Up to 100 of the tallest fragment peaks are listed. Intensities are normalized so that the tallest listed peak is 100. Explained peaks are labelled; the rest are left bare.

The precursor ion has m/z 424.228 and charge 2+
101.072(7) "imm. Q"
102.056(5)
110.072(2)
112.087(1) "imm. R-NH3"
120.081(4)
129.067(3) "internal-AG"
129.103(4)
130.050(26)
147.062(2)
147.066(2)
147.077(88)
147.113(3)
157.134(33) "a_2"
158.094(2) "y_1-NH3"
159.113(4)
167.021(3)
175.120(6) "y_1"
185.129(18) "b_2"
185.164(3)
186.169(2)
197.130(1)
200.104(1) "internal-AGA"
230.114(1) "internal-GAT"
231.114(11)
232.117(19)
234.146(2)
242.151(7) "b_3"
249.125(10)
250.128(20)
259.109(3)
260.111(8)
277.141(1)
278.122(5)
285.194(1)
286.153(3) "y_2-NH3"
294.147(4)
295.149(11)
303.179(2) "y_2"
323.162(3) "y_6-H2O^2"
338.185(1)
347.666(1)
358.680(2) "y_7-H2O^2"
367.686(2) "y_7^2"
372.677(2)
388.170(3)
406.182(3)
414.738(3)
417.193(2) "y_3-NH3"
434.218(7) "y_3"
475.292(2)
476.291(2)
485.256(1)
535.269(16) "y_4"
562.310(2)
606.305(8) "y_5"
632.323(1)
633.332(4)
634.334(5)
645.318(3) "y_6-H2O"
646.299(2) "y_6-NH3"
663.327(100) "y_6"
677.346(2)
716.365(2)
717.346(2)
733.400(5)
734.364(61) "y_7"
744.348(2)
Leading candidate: LAGATMQR
Posterior probability: 99%
Mods: none
Theoretical neutral mass: 846.4382 Da
Protein match: Uncharacterized protein (DVU_1598, Q72BN7)
Residues: 39-46
Measured neutral mass: 846.441 Da
Residues the ladder does not order: none

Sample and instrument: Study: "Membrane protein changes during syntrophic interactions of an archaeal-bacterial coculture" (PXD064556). Organisms in this study: Nitratidesulfovibrio vulgaris str. Hildenborough and Methanococcus maripaludis S2. Conditions of this sample: material: whole cells; medium: CCMA medium, anaerobic, 37 °C; time: stationary phase. Proteolysis: trypsin. The instrument was Orbitrap Exploris 480, and the fragmentation method was HCD.